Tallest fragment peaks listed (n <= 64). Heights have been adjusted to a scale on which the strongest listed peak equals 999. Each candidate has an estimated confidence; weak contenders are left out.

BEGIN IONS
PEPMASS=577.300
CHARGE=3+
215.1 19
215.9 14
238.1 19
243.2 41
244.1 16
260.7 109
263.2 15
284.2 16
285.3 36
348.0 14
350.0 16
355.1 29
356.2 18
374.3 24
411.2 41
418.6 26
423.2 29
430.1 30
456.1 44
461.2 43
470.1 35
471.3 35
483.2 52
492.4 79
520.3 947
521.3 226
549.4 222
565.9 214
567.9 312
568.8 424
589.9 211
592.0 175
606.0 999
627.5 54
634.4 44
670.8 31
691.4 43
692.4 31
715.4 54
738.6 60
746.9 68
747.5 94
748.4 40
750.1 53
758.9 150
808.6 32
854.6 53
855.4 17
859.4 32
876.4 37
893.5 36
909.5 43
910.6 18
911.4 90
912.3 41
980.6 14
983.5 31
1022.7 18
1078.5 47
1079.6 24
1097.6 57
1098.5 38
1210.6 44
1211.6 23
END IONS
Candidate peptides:
* K[Label:2H(4)]QAEETYENIPGQSK[Label:2H(4)]: 99%
Molecular formula: C73H108[2H]8N20O28
Theoretical neutral mass: 1728.8770 Da
Intensity explained: 55%
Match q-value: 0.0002
From protein: Importin-5 (IPO5, O00410)
Residues: 27-41
Peak identities: b2-H2O = 243.2, y5++ = 260.7, y7++ = 374.3, y4 = 423.2, b4 = 461.2, b8++ = 492.4, y5 = 520.3, y5 iso1 = 521.3, b9++ = 549.4, b10++ = 606.0, b6 = 691.4, b13++ = 746.9, y7 = 747.5, y7 iso1 = 748.4, b7 = 854.6, b7 iso1 = 855.4, y8 = 876.4, b8 = 983.5, b9 = 1097.6, b9 iso1 = 1098.5, b10 = 1210.6, b10 iso1 = 1211.6

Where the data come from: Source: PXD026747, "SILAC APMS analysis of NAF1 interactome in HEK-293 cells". Origin (species): Homo sapiens. Sample conditions: strain: Flp-In T-REx 293; material: cells; time: 3 h induction. Enzyme: trypsin. Data acquired on LTQ Orbitrap Elite. Fragment tolerance: 0.5 m/z.